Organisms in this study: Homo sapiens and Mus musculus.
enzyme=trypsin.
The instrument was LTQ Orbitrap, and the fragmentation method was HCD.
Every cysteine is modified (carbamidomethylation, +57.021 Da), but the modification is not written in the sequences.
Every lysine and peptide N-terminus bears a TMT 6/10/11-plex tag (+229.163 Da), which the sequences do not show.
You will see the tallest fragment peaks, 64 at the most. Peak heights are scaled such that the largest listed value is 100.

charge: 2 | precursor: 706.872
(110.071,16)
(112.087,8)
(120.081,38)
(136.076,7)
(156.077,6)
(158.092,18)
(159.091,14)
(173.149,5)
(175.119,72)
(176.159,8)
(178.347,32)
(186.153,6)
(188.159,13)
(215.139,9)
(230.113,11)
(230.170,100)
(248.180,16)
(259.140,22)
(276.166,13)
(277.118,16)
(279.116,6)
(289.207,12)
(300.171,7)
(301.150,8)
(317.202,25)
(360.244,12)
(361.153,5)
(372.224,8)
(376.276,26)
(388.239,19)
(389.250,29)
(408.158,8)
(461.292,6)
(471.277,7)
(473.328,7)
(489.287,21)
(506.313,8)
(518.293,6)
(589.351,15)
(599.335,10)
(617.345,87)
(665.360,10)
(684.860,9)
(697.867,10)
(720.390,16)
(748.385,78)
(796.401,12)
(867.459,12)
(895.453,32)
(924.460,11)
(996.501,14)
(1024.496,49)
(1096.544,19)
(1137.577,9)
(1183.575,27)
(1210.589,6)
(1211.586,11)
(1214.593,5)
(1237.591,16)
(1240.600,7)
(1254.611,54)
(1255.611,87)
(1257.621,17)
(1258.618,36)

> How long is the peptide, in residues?
Residues: 10.

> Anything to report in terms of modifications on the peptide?
No reportable modification.

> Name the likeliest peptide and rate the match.
#1 SATQMFELTR, 99%

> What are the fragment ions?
{"112.087": "imm(R-NH3)", "120.081": "imm(F)", "158.092": "y1-NH3", "175.119": "y1", "215.139": "int LT", "230.113": "int TQ", "230.170": "whole tag", "259.140": "y2-NH3", "276.166": "y2", "277.118": "int FE", "279.116": "int MF", "289.207": "a1", "301.150": "int ATQ", "317.202": "b1", "360.244": "a2", "361.153": "int TQM", "372.224": "y3-NH3", "388.239": "b2", "389.250": "y3", "408.158": "int MFE", "461.292": "a3", "471.277": "b3-H2O", "489.287": "b3", "518.293": "y4", "589.351": "a4", "599.335": "b4-H2O", "617.345": "b4", "665.360": "y5", "697.867": "prec-H2O²⁺", "720.390": "a5", "748.385": "b5", "796.401": "y6", "867.459": "a6", "895.453": "b6", "924.460": "y7", "996.501": "a7", "1024.496": "b7", "1096.544": "y9", "1137.577": "b8"}

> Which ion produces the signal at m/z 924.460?
m/z 924.460 represents y7, namely the last 7 residues (QMFELTR), charge 1+.

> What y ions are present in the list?
y1, y2, y3, y4, y5, y6, y7 and y9.

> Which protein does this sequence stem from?
Disheveled-associated activator of morphogenesis 1 (DAAM1, Q9Y4D1, Homo sapiens), residues 359 to 368; it is shared, with other genes numbering 1.